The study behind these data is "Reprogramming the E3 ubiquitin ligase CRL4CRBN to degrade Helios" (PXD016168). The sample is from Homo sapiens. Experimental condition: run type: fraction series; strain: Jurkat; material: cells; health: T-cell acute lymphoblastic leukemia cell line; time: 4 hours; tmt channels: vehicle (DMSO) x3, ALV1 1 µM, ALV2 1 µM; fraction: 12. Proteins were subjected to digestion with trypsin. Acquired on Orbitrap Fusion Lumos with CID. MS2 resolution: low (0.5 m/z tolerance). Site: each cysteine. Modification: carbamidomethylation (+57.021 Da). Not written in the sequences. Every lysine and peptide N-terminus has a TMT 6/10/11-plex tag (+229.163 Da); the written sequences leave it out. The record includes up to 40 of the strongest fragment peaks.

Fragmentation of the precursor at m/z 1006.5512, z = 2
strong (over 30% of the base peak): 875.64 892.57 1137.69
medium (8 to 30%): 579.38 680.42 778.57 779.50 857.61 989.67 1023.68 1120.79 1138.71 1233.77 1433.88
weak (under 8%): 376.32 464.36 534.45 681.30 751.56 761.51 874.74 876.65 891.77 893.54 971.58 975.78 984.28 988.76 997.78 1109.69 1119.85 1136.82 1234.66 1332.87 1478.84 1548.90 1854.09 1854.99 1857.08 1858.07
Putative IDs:
* SFDTVIMNPPFGTK, firm
PTMs: only the fixed ones; Elemental formula: C87[13C]8H148N18[15N]2O25S; Monoisotopic mass: 2011.0854 Da; Matched intensity: 92%; Bond coverage: 10 of 13; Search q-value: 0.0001; Source protein: rRNA N(6)-adenosine-methyltransferase METTL5 (METTL5, Q9NRN9); Position in protein: 119-132; Protein's organism: Homo sapiens; Measured neutral mass: 2011.088 Da; Order not shown by the fragments: S1-F2, P10-F11, G12-T13
Fragment assignments:
- y1, 376.32
- b2, 464.36
- y3, 534.45
- b3, 579.38
- b4, 680.42
- b4 13C, 681.30
- a5, 751.56
- y5, 778.57
- b5, 779.50
- y6-H2O, 857.61
- b6-H2O, 874.74
- y6, 875.64
- y6 13C, 876.65
- b6, 892.57
- b6 13C, 893.54
- y7-H2O, 971.58
- y7, 989.67
- precursor-H2O²⁺, 997.78
- b7, 1023.68
- a8, 1109.69
- y8, 1120.79
- b8, 1137.69
- b8 13C, 1138.71
- y9, 1233.77
- y10, 1332.87
- y11, 1433.88
- b11, 1478.84
- y12, 1548.90